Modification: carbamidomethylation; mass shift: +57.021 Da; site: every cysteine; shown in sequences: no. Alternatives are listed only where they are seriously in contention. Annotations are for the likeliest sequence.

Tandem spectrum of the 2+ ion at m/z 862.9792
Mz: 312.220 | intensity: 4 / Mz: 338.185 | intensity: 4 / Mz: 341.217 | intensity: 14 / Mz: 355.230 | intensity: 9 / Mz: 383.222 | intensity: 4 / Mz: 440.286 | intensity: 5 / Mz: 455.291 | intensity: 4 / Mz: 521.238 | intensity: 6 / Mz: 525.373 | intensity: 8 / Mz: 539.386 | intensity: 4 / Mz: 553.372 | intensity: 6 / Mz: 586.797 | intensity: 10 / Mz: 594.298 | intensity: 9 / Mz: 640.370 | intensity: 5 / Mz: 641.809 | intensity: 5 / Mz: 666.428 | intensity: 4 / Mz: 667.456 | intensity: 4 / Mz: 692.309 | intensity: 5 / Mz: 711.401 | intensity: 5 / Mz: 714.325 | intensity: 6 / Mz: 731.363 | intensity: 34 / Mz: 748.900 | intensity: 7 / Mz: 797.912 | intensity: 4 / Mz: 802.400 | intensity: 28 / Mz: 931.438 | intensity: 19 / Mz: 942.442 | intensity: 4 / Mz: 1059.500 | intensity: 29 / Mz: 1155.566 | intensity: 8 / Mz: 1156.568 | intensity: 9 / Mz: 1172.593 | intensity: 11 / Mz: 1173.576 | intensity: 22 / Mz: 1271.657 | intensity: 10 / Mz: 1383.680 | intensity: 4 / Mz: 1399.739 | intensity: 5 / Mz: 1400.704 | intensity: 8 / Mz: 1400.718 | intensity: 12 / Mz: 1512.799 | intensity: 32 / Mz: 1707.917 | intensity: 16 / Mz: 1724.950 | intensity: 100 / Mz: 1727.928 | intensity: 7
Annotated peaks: 338.185 is y2, 594.298 is y4, 731.363 is y5, 802.400 is y6, 931.438 is y7, 1059.500 is y8, 1172.593 is y9, 586.797 is y9 2+, 1271.657 is y10, 1512.799 is y12, 553.372 is b5, 1155.566 is y9-NH3, 1724.950 is precursor, 341.217 is int(LQV), 1156.568 is y9-NH3 isotope
Best match: VLLQVLQEAHQQYR, 0.99
Modified residues: none
Elemental formula: C77H125N23O22
Theoretical neutral mass: 1723.9370 Da
Mass error: +4.0 ppm
Bond coverage: 9 of 13
Protein's organism: Mus musculus
Observed mass: 1723.944 Da
Stretches of unproven order: V1-L2, L3-Q4, Y13-R14

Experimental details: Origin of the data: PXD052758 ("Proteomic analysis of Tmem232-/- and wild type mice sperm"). Organism: Mus musculus. Recorded for this sample: material: sperm from caudal epididymis; time: 8 weeks old; multiplexed genotypes: Tmem232 knockout and wild type. Digested with trypsin. The mass spectrometer used for acquisition was timsTOF Pro. The peak lists were processed by MaxQuant, which moves fragments of known charge to their 1+ m/z.